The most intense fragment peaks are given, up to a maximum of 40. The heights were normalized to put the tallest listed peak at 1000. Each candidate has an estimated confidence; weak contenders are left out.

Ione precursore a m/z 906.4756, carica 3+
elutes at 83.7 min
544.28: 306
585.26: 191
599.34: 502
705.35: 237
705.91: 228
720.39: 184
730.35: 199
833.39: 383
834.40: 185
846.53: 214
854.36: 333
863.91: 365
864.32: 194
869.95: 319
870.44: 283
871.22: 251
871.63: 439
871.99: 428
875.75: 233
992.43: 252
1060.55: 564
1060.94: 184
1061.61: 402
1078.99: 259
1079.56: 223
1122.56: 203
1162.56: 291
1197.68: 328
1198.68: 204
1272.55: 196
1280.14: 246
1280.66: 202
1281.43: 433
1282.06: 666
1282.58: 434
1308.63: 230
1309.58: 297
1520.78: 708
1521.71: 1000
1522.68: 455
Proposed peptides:
1. [TMTpro]-QESALLNHPDFGLFNSVSPGQR: 90%
PTMs: a TMTpro tag on the N-terminus | Elemental formula: C114[13C]7H186N32[15N]2O37 | Calculated monoisotopic mass: 2716.3894 Da | Bond coverage: 9 of 21 | Species: Streptomyces formicae | Neutral mass: 2716.405 Da | Order taken from the database: Q1-A4, L6-N7, P9-D10, F11-L13, F14-N15, S16-V17, S18-Q21
Ions assigned: 544.28: y5 | 599.34: b8²⁺ | 705.35: b10²⁺ | 720.39: b4 | 730.35: y7 | 833.39: b5 | 834.40: b5 M+1 | 863.91: b13²⁺ | 1060.55: b7 | 1122.56: b18-NH3²⁺ or b18-H2O²⁺ | 1197.68: b8 | 1198.68: b8 M+1 | 1272.55: b21²⁺ | 1308.63: y12 | 1520.78: y14

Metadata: The specimen is from Streptomyces formicae. Sample details: material: whole-cell biomass; medium: SFM agar; time: 5 days growth. The digesting enzyme was trypsin. Spectra were recorded on Orbitrap Eclipse using CID fragmentation. Fragment tolerance: 0.5 m/z.